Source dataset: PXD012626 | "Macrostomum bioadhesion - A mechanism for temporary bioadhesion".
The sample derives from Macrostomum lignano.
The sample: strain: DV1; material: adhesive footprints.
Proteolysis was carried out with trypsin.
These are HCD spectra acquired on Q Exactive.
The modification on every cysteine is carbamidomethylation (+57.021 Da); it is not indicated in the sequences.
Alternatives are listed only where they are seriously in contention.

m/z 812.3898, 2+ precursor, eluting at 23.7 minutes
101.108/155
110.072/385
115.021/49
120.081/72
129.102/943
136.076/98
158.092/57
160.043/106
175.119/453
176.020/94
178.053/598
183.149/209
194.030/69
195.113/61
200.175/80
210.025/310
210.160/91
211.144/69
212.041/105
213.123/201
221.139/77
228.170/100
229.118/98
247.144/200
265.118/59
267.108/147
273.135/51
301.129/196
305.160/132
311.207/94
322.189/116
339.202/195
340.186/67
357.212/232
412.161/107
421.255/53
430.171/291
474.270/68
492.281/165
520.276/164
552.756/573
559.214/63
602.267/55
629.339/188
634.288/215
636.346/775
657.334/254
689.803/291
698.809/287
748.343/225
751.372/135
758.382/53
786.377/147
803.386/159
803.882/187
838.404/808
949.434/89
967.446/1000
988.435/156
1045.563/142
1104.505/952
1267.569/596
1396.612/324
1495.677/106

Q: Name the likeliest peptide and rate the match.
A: KVEYHESDSQVFR (99%)

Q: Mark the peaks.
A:
ion	m/z
a1	101.108
immonium H	110.072
immonium F	120.081
immonium Y	136.076
y1-NH3	158.092
y1	175.119
a2	200.175
b2-H2O	210.160
b2-NH3	211.144
b2	228.170
int VE	229.118
int VF	247.144
int HE	267.108
int YH-CO	273.135
int YH	301.129
y2-NH3	305.160
y2	322.189
b3-H2O	339.202
b3-NH3	340.186
b3	357.212
int EYH-H2O	412.161
y3	421.255
int EYH	430.171
a4	492.281
b4	520.276
y9^2	552.756
int EYHE	559.214
b10^2	602.267
a5	629.339
y10^2	634.288
y5	636.346
b5	657.334
y11-H2O^2	689.803
y11^2	698.809
y12^2	748.343
y6	751.372
a6	758.382
b6	786.377
parent-H2O^2	803.386
parent-NH3^2	803.882
y7	838.404
y8-H2O	949.434
y8	967.446
b8	988.435
y9	1104.505
y10	1267.569
y11	1396.612
y12	1495.677

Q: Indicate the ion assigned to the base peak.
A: The peak at m/z 967.446 is assigned to y8, which represents the last 8 residues (ESDSQVFR), charge 1+.